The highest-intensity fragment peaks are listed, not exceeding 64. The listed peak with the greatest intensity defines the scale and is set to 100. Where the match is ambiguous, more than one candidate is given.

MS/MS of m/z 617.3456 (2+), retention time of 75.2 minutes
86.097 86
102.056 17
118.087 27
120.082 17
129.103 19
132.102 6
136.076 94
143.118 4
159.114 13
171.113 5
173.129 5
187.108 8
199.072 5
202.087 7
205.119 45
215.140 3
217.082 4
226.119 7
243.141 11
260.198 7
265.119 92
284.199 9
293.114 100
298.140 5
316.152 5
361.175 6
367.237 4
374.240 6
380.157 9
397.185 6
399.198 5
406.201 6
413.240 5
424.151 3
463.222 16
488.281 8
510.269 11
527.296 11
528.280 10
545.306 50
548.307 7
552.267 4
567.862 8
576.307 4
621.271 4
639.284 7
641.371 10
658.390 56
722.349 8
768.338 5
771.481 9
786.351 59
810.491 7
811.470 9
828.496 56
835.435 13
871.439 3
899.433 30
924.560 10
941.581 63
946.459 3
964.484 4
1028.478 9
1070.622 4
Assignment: YELGIIGNNKI
Match confidence: 0.99
Modified residues: none | Chemical formula: C56H92N14O17 | Calculated mass: 1232.6765 Da | Mass error: +0.1 ppm | Explained intensity: 65% | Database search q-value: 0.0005 | Source protein: Sodium/potassium/calcium exchanger 5 (SLC24A5, Q71RS6) | Organism: Homo sapiens | Observed mass: 1232.677 Da | Stretches of unproven order: none
Annotated peaks: 86.097 [imm(L/I)] | 102.056 [imm(E)] | 132.102 [y1] | 136.076 [imm(Y)] | 143.118 [int(LG-CO)] | 171.113 [int(LG)] | 260.198 [y2] | 265.119 [a2] | 284.199 [int(LGI)] | 293.114 [b2] | 374.240 [y3] | 399.198 [int(IGNN)] | 406.201 [b3] | 413.240 [int(ELGI)] | 463.222 [b4] | 488.281 [y4] | 528.280 [y5-NH3] | 545.306 [y5] | 548.307 [a5] | 576.307 [b5] | 658.390 [y6] | 771.481 [y7] | 811.470 [y8-NH3] | 828.496 [y8] | 924.560 [y9-NH3] | 941.581 [y9] | 1070.622 [y10]
Likely also present: KM[+15.9949]FESFIESV/2 at m/z 616.80, with 118.087 [y1] | 205.119 [y2] | 639.284 [b5] | 786.351 [b6] | 899.433 [b7] | 1028.478 [b8]

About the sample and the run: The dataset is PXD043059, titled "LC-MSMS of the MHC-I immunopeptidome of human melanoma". Source species: Homo sapiens. Conditions of this sample: extract: MHC class I immunoprecipitated peptides. Prep note: protease digestion skipped. Acquired on orbitrap.